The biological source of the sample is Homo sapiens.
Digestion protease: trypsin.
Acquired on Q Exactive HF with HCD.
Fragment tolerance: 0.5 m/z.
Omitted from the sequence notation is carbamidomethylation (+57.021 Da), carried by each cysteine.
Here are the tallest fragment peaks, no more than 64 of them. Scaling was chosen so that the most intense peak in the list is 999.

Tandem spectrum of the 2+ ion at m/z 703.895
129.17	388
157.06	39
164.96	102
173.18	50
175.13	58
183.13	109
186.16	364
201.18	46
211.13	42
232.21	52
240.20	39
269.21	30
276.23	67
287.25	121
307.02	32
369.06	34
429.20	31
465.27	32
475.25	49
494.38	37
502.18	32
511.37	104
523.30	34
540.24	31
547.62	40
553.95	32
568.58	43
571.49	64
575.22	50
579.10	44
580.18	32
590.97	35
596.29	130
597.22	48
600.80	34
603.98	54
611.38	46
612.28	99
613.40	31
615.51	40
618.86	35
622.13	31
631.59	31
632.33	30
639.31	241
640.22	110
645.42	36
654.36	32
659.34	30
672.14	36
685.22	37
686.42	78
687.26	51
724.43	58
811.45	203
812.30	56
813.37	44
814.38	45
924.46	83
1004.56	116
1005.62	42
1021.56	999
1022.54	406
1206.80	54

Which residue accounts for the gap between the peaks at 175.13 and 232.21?
Subtraction gives 57.08, which matches the residue mass of glycine (G) (57.02).

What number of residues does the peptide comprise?
The peptide is 14 residues long.

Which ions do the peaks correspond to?
y10 (1021.56); y10 iso1 (1022.54); y8 or b8 (811.45); y6 or b6 (596.29); y10-NH3 (1004.56); b2-H2O (183.13); y10²⁺ (511.37); y9 (924.46); y1 (175.13); y7 (724.43); y12²⁺ (603.98); y12 (1206.80); y2 (232.21); a2 (173.18); b2 (201.18); y10-NH3 iso1 (1005.62); b3-H2O (240.20); y1-H2O (157.06); y13²⁺ (654.36)

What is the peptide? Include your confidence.
VTGKPISQGGIHGR
Confidence: confident

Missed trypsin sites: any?
There are none.

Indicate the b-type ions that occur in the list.
b2.

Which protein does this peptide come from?
Glutamate dehydrogenase 2, mitochondrial (GLUD2, P49448), residues 255 to 268 (shared; other genes: 1).